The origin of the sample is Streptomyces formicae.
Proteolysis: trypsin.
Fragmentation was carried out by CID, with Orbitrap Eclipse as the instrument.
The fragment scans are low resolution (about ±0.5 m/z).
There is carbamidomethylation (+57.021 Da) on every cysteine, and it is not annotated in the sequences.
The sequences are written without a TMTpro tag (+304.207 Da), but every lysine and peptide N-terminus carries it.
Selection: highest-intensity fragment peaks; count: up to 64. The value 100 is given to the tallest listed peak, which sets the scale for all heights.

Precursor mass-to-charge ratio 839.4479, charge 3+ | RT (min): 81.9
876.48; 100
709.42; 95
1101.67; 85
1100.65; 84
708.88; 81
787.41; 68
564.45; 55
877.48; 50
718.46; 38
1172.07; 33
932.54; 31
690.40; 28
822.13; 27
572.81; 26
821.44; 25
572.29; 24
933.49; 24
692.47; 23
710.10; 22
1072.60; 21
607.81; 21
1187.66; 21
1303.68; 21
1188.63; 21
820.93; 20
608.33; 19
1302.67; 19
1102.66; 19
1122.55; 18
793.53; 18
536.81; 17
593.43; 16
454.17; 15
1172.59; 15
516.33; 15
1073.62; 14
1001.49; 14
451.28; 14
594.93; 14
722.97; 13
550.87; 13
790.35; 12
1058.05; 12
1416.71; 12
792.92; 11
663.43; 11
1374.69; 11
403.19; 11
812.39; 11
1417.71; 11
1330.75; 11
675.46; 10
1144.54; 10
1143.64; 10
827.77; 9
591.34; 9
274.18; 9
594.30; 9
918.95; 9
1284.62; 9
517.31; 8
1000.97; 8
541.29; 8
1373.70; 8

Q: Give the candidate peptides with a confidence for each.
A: SGAAVGEPVAADSPAPTAFLEVR
Assignment confidence: almost certain

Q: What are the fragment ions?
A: b7 (876.48); y10 (1100.65); b13++ (708.88); b7 13C (877.48); b22++ (1172.07); y8 (932.54); b5 (690.40); b9 (1072.60); b11++ (607.81); y11 (1187.66); y16++ (820.93); y12 (1302.67); b21++ (1122.55); y4 (516.33); b9 13C (1073.62); b19++ (1001.49); y14++ (722.97); y10++ (550.87); b20++ (1058.05); b13 (1416.71); b15++ (792.92); y5 (663.43); y3 (403.19); b13 13C (1417.71); b10 (1143.64); b4 (591.34); y2 (274.18); y12-H2O (1284.62); y13 (1373.70)

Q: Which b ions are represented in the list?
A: b4, b5, b7, b9, b10, b11, b13, b15, b19, b20, b21 and b22.

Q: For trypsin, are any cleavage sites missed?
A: No.

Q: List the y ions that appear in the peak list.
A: y2, y3, y4, y5, y8, y10, y11, y12, y13, y14 and y16.